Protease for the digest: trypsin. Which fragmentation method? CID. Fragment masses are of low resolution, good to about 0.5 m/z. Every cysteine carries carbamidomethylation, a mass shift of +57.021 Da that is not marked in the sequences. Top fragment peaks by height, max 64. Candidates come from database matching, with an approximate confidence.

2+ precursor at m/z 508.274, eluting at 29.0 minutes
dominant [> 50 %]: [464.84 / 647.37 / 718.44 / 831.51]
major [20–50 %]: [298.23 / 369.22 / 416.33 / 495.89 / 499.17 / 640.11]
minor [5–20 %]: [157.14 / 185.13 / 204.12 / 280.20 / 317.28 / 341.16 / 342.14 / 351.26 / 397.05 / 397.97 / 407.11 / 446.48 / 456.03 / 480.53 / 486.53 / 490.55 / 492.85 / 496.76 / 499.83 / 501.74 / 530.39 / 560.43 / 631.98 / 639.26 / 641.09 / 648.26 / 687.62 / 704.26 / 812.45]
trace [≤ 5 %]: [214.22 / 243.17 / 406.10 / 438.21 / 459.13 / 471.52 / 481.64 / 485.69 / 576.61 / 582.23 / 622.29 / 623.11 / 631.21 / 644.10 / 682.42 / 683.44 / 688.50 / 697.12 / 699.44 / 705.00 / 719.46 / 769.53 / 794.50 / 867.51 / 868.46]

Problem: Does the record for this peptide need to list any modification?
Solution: No modifications to list.

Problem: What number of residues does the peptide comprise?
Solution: It has 10 residues.

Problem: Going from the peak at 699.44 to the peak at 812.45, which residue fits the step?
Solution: Gap of 113.01 observed, consistent with residue mass 113.08 for leucine or isoleucine (L/I).

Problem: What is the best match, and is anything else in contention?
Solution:
1) SPLASNELGK (confident)

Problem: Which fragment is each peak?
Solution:
ion	m/z
a2	157.14
b2	185.13
y2	204.12
b3-H2O	280.20
b3	298.23
y3	317.28
b4-H2O	351.26
b4	369.22
y8++	416.33
b5-H2O	438.21
y9++	464.84
precursor-H2O++	499.17
y5	560.43
y6	647.37
y6 isotope	648.26
b7-NH3	682.42
b7	699.44
y7	718.44
y7 isotope	719.46
b8-H2O	794.50
b8	812.45
y8	831.51

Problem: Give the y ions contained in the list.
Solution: y2, y3, y5, y6, y7, y8 and y9.

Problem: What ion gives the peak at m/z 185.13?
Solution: At m/z 185.13: b2, corresponding to the first 2 residues (SP), charge 1+.

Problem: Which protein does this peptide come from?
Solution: Protein/nucleic acid deglycase HchA (hchA, A6QEK3), residues 270 to 279.